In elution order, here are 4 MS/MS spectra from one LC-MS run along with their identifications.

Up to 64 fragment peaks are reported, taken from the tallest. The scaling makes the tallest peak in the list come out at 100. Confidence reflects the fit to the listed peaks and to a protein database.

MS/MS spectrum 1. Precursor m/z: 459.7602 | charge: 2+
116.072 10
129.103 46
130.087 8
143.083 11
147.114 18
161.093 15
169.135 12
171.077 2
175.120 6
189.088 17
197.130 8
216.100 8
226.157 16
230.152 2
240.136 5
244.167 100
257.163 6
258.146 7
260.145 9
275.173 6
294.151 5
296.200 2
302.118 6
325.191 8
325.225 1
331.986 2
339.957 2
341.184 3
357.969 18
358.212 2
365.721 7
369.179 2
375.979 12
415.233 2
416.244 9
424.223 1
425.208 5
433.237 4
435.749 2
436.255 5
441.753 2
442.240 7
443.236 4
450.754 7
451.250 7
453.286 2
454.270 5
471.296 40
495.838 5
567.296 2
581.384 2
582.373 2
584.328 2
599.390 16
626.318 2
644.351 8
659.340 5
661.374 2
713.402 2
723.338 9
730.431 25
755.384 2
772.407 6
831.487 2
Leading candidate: STMKPVQK (confidence 90%)
Chemical formula: C39H71N11O12S | Theoretical neutral mass: 917.5004 Da | Mass error: +5.9 ppm | Bond coverage: 6 of 7 | Precursor neutral mass: 917.506 Da
Fragment ions: y1 = 147.114; y2 = 275.173; y4 = 471.296; y5 = 599.390; y6 = 730.431; y6^2 = 365.721; y7 = 831.487; y7^2 = 416.244; b2 = 189.088; b6 = 644.351; b7 = 772.407; y1-18 = 129.103; y1-17 = 130.087; y2-18 = 257.163; y2-17 = 258.146; y4-18 = 453.286; y4-17 = 454.270; y6-17 = 713.402; b2-18 = 171.077; b3-18 = 302.118; b4-17^2 = 216.100; b7-17 = 755.384; a2 = 161.093; precursor-18^2 = 450.754; precursor-17^2 = 451.250; int(PVQ) = 325.191; int(KPV) = 325.225

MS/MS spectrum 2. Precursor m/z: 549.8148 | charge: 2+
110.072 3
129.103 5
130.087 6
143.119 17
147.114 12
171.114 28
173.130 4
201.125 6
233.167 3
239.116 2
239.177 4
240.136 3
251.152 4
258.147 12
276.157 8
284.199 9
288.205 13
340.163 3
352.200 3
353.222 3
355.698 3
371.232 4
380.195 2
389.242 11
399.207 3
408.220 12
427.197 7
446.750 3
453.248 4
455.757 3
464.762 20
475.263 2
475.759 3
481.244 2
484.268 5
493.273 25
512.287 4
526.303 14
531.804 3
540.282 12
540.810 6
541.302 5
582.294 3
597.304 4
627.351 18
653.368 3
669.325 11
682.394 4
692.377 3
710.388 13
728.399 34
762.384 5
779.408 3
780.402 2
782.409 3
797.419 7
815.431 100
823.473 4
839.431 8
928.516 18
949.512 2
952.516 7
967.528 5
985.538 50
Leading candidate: LGLSTTHLEK (confidence 99%)
Chemical formula: C48H83N13O16 | Theoretical neutral mass: 1097.6081 Da | Mass error: +6.3 ppm | Bond coverage: 9 of 9 | Precursor neutral mass: 1097.615 Da
Fragment ions: y1 = 147.114; y2 = 276.157; y3 = 389.242; y4 = 526.303; y5 = 627.351; y6 = 728.399; y7 = 815.431; y7^2 = 408.220; y8 = 928.516; y8^2 = 464.762; y9 = 985.538; y9^2 = 493.273; b2 = 171.114; b3 = 284.199; b4 = 371.232; b7 = 710.388; b7^2 = 355.698; b8 = 823.473; b9 = 952.516; y1-18 = 129.103; y1-17 = 130.087; y2-18 = 258.147; y7-18 = 797.419; y8-18^2 = 455.757; y9-18 = 967.528; y9-18^2 = 484.268; b4-18 = 353.222; b7-18 = 692.377; a2 = 143.119; a7 = 682.394; precursor-18^2 = 540.810; precursor-17^2 = 541.302; int(LS-28) = 173.130; int(LS) = 201.125; int(TH) = 239.116; int(HL) = 251.152; int(TTH) = 340.163; int(THL) = 352.200; int(HLE) = 380.195; int(STTH) = 427.197; int(TTHL) = 453.248; int(THLE) = 481.244; imm(H) = 110.072

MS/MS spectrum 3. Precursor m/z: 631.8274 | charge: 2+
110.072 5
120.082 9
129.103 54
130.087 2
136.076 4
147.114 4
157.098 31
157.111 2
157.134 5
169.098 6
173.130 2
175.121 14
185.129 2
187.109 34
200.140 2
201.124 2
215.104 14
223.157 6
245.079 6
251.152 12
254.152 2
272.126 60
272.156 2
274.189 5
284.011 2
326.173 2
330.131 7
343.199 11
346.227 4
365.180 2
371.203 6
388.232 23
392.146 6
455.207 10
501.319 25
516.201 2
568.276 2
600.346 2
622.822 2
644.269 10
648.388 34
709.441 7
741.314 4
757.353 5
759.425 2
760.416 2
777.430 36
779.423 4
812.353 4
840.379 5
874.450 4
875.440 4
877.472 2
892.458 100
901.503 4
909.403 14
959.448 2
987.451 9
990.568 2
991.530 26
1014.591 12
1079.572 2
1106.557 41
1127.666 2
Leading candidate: GVDVDEFINVR (confidence 99%)
Chemical formula: C55H87N15O19 | Theoretical neutral mass: 1261.6303 Da | Mass error: +7.9 ppm | Bond coverage: 9 of 10 | Precursor neutral mass: 1261.640 Da
Fragment ions: y1 = 175.121; y2 = 274.189; y3 = 388.232; y4 = 501.319; y5 = 648.388; y6 = 777.430; y7 = 892.458; y8 = 991.530; y9 = 1106.557; b2 = 157.098; b3 = 272.126; y1-18 = 157.111; y3-17 = 371.203; y6-18 = 759.425; y7-18 = 874.450; y7-17 = 875.440; a2 = 129.103; precursor-18^2 = 622.822; int(VD-28) = 187.109; int(VD) = 215.104; int(DE) = 245.079; int(DVD) = 330.131; int(DEF) = 392.146; imm(F) = 120.082

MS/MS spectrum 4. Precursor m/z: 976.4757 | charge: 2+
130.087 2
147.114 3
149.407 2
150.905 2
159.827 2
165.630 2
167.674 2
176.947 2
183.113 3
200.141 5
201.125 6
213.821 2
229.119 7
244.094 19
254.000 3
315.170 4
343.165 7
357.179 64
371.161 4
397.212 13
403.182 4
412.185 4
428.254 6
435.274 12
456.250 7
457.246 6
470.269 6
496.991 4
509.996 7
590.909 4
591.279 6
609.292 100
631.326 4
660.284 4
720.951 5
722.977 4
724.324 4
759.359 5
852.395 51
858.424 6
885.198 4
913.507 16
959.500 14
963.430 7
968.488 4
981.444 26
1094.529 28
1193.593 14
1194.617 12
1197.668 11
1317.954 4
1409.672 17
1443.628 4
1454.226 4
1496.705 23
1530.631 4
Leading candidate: IDQVSSEVLEGWPDSYK (confidence 99%)
Chemical formula: C87H130N20O31 | Theoretical neutral mass: 1950.9211 Da | Mass error: +8.1 ppm | Bond coverage: 11 of 16 | Precursor neutral mass: 1950.937 Da
Fragment ions: y1 = 147.114; y3 = 397.212; y5 = 609.292; y7 = 852.395; y8 = 981.444; y9 = 1094.529; y10 = 1193.593; y12 = 1409.672; y13 = 1496.705; b2 = 229.119; b3 = 357.179; b4 = 456.250; b7 = 759.359; b8 = 858.424; y1-17 = 130.087; y5-18 = 591.279; y8-18 = 963.430; a2 = 201.125; a4 = 428.254; int(DQ) = 244.094; int(QVS) = 315.170; int(DQV) = 343.165

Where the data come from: Source organism: Homo sapiens. Acquired with HCD fragmentation.